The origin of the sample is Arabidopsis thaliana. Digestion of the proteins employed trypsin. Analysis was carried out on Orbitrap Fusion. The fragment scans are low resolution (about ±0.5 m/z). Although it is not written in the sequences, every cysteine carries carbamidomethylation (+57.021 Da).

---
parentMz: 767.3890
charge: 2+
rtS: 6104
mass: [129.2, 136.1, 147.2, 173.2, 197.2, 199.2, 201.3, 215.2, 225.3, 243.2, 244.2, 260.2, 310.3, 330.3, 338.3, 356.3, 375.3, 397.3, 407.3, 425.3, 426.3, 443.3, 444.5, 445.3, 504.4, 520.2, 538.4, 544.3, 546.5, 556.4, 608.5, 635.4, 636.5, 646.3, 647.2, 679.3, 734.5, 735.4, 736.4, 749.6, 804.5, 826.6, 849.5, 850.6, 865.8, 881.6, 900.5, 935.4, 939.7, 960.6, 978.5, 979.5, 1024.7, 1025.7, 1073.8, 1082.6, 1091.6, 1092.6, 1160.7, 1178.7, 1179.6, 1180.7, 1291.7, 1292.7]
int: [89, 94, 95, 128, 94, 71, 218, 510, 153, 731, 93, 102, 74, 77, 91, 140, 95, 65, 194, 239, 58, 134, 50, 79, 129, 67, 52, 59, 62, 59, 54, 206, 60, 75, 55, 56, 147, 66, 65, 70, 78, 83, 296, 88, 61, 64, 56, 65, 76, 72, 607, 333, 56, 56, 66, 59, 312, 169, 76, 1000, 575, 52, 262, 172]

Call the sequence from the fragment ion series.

The neutral mass of the precursor (m/z 767.3890, 2+) is 1532.763 Da.

Beginning at water plus a proton (19.018), read the y ions from the C-terminus:
y1 147.2: +128.2 = K/Q
y2 260.2: +113.0 = L/I
y3 375.3: +115.1 = D
y4 504.4: +129.1 = E
y5 635.4: +131.0 = M
y6 734.5: +99.1 = V
y7 849.5: +115.0 = D
y8 978.5: +129.0 = E
y9 1091.6: +113.1 = L/I
y10 1178.7: +87.1 = S
y11 1291.7: +113.0 = L/I
Step from the last y ion to MH+: 242.1 = a gap (could be E + L/I, or K/Q + N, in either order)

The b ions, taken from the N-terminus, build up from a proton (1.007):
b2 243.2: +242.2 = a gap (could be E + L/I, or K/Q + N, in either order)
b3 356.3: +113.1 = L/I
b4 443.3: +87.0 = S
b5 556.4: +113.1 = L/I

Combined: [gap 242.2]LSLEDVMEDL(K/Q). These steps give only the mass of each gap. I and L are not distinguished.

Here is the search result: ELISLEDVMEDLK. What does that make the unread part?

242.2 Da is EL, whose residues add up to 242.127.
The peptide's calculated mass is 1532.764 Da.

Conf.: confident, 99%
Peak annotations: 147.2 -> y1; 260.2 -> y2; 375.3 -> y3; 504.4 -> y4; 635.4 -> y5; 734.5 -> y6; 849.5 -> y7; 978.5 -> y8; 1091.6 -> y9; 546.5 -> y9^2; 1178.7 -> y10; 1291.7 -> y11; 243.2 -> b2; 356.3 -> b3; 443.3 -> b4; 556.4 -> b5; 129.2 -> y1-H2O; 960.6 -> y8-H2O; 1160.7 -> y10-H2O; 225.3 -> b2-H2O; 338.3 -> b3-H2O; 425.3 -> b4-H2O; 538.4 -> b5-H2O; 881.6 -> b8-H2O; 215.2 -> a2; 444.5 -> b4 M+1; 636.5 -> y5 M+1; 735.4 -> y6 M+1; 850.6 -> y7 M+1; 979.5 -> y8 M+1; 1092.6 -> y9 M+1; 1179.6 -> y10 M+1; 1292.7 -> y11 M+1